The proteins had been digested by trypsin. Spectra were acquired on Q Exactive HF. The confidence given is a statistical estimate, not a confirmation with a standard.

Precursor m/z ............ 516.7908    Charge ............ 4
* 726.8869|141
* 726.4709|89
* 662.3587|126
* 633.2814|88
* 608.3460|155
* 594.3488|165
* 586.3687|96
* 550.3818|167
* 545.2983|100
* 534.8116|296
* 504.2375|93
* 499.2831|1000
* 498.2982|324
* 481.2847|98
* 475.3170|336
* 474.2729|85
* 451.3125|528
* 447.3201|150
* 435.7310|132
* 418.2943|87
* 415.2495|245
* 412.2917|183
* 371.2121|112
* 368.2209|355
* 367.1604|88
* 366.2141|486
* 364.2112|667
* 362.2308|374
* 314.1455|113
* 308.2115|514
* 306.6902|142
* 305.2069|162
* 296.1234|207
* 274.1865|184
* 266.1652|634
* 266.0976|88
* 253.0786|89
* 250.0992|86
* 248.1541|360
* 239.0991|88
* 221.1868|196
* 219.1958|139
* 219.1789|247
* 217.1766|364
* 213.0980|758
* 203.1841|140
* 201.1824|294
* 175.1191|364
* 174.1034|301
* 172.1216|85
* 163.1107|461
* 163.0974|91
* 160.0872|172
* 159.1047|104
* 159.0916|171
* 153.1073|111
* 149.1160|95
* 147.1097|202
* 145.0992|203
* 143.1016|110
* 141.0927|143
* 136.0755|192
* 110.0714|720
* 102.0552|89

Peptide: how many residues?
It contains 12 residues.

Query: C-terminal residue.
R, arginine.

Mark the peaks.
102.0552 → imm(E)
110.0714 → imm(H)
175.1191 → y(1)
274.1865 → y(2)
306.6902 → b(3)(2+)
362.2308 → b(1)
371.2121 → b(4)(2+)
435.7310 → b(5)(2+)
447.3201 → a(2)
475.3170 → b(2)
662.3587 → y(8)(2+)
726.8869 → y(9)(2+)

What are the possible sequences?
[iTRAQ8plex]-GIHEEMLK[iTRAQ8plex]DEVR [almost certain]

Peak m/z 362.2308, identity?
m/z 362.2308 is assigned as b(1), that is, the first residue (G), charge 1+.

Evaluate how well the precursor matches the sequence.
Error +2.2 ppm vs. calculated m/z 516.7896.

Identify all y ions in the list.
y1, y2, y8 and y9.